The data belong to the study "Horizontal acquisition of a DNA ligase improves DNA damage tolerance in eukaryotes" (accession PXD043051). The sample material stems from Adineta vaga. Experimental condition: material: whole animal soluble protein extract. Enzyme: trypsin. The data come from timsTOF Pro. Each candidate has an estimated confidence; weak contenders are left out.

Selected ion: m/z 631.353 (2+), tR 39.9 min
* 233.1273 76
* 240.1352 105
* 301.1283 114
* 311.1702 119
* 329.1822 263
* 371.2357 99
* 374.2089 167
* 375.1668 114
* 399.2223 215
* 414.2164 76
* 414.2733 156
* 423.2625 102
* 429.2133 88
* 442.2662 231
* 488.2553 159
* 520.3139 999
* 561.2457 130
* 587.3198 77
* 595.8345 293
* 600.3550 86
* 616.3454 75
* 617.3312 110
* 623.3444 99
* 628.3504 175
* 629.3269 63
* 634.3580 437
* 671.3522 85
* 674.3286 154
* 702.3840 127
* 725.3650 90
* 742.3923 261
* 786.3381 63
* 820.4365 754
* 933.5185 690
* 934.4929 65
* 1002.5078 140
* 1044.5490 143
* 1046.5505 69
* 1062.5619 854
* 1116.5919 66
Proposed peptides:
1. AKELWNPYLK - 99%
PTMs: none
Monoisotopic mass: 1260.6867 Da
Observed mass: 1260.691 Da
Labelled peaks: 520.3139 y(4)+, 1062.5619 y(8)+, 820.4365 y(6)+, 933.5185 y(7)+, 634.3580 y(5)+, 595.8345 y(9)++, 329.1822 b(3)+, 742.3923 b(6)+, 442.2662 b(4)+, 628.3504 b(5)+, 374.2089 PYL internal, 488.2553 NPYL internal, 414.2733 a(4)+, 1044.5490 y(8)-H2O+, 1002.5078 b(8)+, 561.2457 WNPY internal, 311.1702 b(3)-H2O+, 301.1283 WN internal, 375.1668 NPY internal, 617.3312 y(5)-NH3+, 423.2625 y(3)+, 725.3650 b(6)-NH3+, 429.2133 ELW internal, 600.3550 a(5)+, 587.3198 y(9)-NH3++, 414.2164 LWN internal